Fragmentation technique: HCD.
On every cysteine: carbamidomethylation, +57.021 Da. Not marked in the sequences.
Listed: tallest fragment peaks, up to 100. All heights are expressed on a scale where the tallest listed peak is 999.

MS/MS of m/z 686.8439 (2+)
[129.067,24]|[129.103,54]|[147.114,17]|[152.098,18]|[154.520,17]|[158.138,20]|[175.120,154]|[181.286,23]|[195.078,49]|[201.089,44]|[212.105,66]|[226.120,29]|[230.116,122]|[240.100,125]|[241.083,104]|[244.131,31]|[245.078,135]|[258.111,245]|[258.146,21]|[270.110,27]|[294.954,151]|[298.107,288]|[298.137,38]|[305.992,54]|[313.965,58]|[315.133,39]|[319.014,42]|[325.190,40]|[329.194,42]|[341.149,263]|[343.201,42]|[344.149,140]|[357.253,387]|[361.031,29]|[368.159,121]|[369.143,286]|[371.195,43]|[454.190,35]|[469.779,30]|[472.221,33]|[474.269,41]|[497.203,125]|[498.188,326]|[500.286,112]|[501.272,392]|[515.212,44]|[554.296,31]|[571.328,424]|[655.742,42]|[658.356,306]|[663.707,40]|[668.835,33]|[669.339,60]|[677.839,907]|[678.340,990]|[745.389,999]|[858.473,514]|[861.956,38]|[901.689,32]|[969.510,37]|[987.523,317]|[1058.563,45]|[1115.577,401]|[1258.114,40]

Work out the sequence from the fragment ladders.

The precursor appears at m/z 686.8439 with charge 2+; its neutral mass is 1371.673 Da.

Starting from water plus a proton (19.018), the y series reads from the C-terminus:
y1 175.120: +156.102 = R
y(n) 474.269: +299.149 = a gap that fits L/I + W (order open)
y(n) 571.328: +97.059 = P
y(n) 658.356: +87.028 = S
y(n) 745.389: +87.033 = S
y(n) 858.473: +113.084 = L/I
y(n) 987.523: +129.050 = E
y(n) 1058.563: +71.040 = A
y(n) 1115.577: +57.014 = G
MH+ exceeds the last y ion by 257.10, corresponding to a gap that fits A + W, or E + Q (order open)

We read the b series from the N-terminus, starting from a proton (1.007):
b2 258.111: +257.104 = a gap that fits A + W, or E + Q (order open)
b3 315.133: +57.022 = G
b5 515.212: +200.079 = a gap that fits A + E (order open)

The steps fix (257.104 Da)GAELSSP(299.149 Da)R, where a mass stands for residues that they leave open. Mass does not tell L from I, so L stands for either.

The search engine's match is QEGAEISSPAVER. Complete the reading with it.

QE accounts for the 257.104 gap (calc. 257.101).
AVE accounts for the 299.149 gap (calc. 299.148).
Calculated mass 1371.663 Da; observed 1371.673 Da.

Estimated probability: 99%
What each peak is: {"129.067": "internal GA", "175.120": "y1", "201.089": "internal AE", "230.116": "a2", "240.100": "b2-18", "241.083": "b2-17", "258.111": "b2", "298.107": "b3-17", "315.133": "b3", "368.159": "b4-18", "369.143": "b4-17", "371.195": "internal GAEI", "474.269": "y4", "497.203": "b5-18", "498.188": "b5-17", "515.212": "b5", "554.296": "y5-17", "571.328": "y5", "658.356": "y6", "677.839": "prec-18(2+)", "678.340": "prec-17(2+)", "745.389": "y7", "858.473": "y8", "969.510": "y9-18", "987.523": "y9", "1058.563": "y10", "1115.577": "y11"}